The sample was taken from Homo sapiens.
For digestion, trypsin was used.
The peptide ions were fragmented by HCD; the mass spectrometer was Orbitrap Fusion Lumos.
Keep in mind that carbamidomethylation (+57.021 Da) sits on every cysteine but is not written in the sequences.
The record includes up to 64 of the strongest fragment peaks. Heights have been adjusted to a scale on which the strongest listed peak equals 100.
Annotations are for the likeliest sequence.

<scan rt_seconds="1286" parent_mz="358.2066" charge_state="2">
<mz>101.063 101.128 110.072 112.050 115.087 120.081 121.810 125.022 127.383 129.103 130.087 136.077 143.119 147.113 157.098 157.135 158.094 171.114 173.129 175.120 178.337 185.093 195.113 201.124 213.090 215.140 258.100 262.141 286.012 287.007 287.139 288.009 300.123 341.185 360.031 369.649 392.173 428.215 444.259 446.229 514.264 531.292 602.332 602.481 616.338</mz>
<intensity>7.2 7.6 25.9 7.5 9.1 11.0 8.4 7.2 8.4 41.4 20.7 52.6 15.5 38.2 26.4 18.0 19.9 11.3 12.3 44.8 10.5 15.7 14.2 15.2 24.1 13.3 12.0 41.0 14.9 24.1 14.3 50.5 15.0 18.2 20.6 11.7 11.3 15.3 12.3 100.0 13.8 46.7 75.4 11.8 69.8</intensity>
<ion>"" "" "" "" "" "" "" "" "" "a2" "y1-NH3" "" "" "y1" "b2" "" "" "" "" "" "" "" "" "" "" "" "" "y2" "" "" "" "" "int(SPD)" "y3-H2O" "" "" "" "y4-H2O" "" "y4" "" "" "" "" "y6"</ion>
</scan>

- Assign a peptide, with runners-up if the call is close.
  VGISPDK
Confidence: probable, 95%
Other candidates: none found

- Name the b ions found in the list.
  b2.